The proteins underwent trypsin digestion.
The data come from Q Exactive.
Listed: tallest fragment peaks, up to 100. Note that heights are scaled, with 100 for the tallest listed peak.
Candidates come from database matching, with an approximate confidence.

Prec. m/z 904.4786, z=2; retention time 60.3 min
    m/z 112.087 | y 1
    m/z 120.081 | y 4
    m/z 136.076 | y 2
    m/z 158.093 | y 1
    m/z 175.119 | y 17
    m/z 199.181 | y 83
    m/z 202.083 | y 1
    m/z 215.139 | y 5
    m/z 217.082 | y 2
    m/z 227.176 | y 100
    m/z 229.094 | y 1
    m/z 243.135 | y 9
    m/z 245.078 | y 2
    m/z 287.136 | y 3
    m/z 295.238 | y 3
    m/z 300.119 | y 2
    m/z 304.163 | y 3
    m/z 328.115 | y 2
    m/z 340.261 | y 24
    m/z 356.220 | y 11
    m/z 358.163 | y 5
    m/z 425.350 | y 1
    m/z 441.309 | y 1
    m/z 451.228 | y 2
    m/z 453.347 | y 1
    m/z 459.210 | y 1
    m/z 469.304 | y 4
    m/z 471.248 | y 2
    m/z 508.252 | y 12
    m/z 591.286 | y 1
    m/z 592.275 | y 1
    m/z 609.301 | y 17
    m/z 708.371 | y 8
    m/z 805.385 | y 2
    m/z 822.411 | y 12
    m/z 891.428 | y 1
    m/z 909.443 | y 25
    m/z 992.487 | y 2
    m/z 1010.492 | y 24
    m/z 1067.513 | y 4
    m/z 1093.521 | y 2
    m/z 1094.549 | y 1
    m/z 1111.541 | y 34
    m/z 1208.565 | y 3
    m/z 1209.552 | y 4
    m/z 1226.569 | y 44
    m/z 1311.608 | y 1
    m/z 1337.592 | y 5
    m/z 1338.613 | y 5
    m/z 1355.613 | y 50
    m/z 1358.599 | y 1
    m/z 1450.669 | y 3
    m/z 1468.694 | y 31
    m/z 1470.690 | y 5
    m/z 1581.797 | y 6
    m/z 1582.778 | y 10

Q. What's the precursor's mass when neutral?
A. 1806.943 Da. Working: subtract the proton mass 1.00728 from the m/z, then multiply by 2.

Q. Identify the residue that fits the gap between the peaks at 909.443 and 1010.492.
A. For a gap of 101.049, the match is threonine (T), with residue mass 101.048.

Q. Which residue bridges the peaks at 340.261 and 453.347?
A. The two peaks differ by 113.086; this matches leucine or isoleucine (L/I), residue mass 113.084.

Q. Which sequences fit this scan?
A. LIILEDTTSNVTGFER
Estimated confidence: very high

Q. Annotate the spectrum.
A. imm(R-NH3) (112.087), imm(F) (120.081), y1-NH3+ (158.093), y1+ (175.119), a2+ (199.181), int. SN (202.083), int. LE-CO (215.139), int. DT (217.082), b2+ (227.176), int. LE (243.135), int. ED (245.078), y2-NH3+ (287.136), y2+ (304.163), b3+ (340.261), int. ILE (356.220), int. LED (358.163), a4+ (425.350), y3+ (451.228), b4+ (453.347), int. LEDT (459.210), int. IILE (469.304), int. ILED (471.248), y4+ (508.252), y5-H2O+ (591.286), y5-NH3+ (592.275), y5+ (609.301), y6+ (708.371), y7-NH3+ (805.385), y7+ (822.411), y8-H2O+ (891.428), y8+ (909.443), y9-H2O+ (992.487), y9+ (1010.492), y10-H2O+ (1093.521), y10+ (1111.541), y11-H2O+ (1208.565), y11-NH3+ (1209.552), y11+ (1226.569), y12-H2O+ (1337.592), y12+ (1355.613), y13+ (1468.694)